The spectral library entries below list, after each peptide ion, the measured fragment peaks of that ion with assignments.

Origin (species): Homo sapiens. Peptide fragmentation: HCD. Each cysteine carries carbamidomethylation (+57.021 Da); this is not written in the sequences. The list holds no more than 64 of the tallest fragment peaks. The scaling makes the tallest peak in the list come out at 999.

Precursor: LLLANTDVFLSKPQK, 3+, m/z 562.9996
101.071(57) = Q immonium
102.055(55)
104.053(76)
110.072(288)
120.081(352) = F immonium
129.102(142) = y1-H2O
133.127(69)
136.076(537)
137.117(196)
147.113(47) = y1
155.082(52)
155.127(52)
157.134(92)
171.113(56)
171.149(999)
174.055(68)
185.128(133)
199.144(523)
199.181(910) = a2
203.085(55)
216.099(106)
217.137(128)
226.119(79)
227.176(488) = b2
233.164(51)
249.160(305)
277.156(100)
285.102(89)
317.185(67)
362.208(235)
372.224(317) = y3
444.312(175)
448.301(175)
500.319(80) = y4
501.333(173)
505.325(220)
515.247(52)
526.305(139)
587.351(208) = y5
630.839(51)
638.848(115) = y11 2+
639.352(136) = y11 2+ isotope
648.401(376)
652.391(507)
665.852(61) = y12-NH3 2+
674.368(232) = y12 2+
700.434(201) = y6
730.908(372) = y13 2+
744.353(63)
761.492(87)
765.479(253)
787.448(68) = y14 2+
787.941(76)
794.863(65)
843.513(85)
847.505(325) = y7
924.552(337)
925.551(411)
927.548(80)
928.538(713)
946.578(117) = y8
947.566(79)
1061.599(109) = y9
1162.641(52) = y10
Match probability: 99%

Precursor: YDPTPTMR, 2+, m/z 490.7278
136.065(12)
136.075(326) = Y immonium
157.133(10)
162.092(11)
171.099(16)
171.112(262) = internal-PT-CO
175.118(46) = y1
181.097(14) = internal-PT-H2O
185.127(12)
199.107(283) = internal-PT
201.124(16)
206.081(11)
207.112(60)
233.091(231)
251.102(221) = a2
252.633(115) = y4 2+
279.097(120) = b2
294.151(22) = y5-H2O 2+
303.156(20) = y5 2+
306.158(13) = y2
308.150(16)
351.683(276) = y6 2+
370.995(16)
375.327(11)
389.009(18)
407.206(23) = y3
419.996(12)
420.995(17)
475.001(11)
479.378(10)
481.861(11)
486.249(12) = y4-H2O
487.232(54) = y4-NH3
501.116(11)
504.259(999) = y4
554.440(16)
583.287(11)
605.304(154) = y5
615.291(122)
658.328(37)
680.030(12)
684.349(96) = y6-H2O
702.358(817) = y6
707.359(13)
817.381(62) = y7
Match probability: 99%